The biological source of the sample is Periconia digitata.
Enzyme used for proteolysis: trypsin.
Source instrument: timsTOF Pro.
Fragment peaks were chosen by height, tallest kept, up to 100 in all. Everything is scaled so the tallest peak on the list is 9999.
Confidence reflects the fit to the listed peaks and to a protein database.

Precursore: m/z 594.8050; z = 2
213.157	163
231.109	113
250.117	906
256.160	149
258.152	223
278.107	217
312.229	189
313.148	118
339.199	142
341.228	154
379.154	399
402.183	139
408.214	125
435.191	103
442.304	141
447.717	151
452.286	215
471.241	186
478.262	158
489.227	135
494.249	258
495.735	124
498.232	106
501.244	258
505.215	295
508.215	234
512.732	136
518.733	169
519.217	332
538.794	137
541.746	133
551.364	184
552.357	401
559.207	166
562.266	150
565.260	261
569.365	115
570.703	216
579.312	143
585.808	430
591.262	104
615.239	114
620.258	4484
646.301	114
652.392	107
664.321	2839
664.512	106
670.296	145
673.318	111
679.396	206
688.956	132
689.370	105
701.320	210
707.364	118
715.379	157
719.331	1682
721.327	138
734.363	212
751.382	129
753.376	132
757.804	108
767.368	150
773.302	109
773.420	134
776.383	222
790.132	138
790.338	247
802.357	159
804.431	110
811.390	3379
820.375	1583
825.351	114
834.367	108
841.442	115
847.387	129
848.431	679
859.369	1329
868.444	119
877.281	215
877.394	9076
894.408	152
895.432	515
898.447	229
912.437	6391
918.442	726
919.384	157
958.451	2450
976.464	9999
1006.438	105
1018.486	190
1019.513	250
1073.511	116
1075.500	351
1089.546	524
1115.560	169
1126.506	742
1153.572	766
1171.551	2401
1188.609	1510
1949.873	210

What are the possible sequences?
VIVGTVTDDNR [99%]

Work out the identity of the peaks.
519.217 y4 | 620.258 y5 | 719.331 y6 | 820.375 y7 | 877.394 y8 | 976.464 y9 | 1089.546 y10 | 213.157 b2 | 312.229 b3 | 569.365 b6 | 701.320 y6-H2O | 802.357 y7-H2O | 402.183 y7-NH3^2 | 859.369 y8-H2O | 958.451 y9-H2O | 452.286 b5-H2O | 551.364 b6-H2O | 652.392 b7-H2O | 585.808 p-H2O^2 | 1188.609 p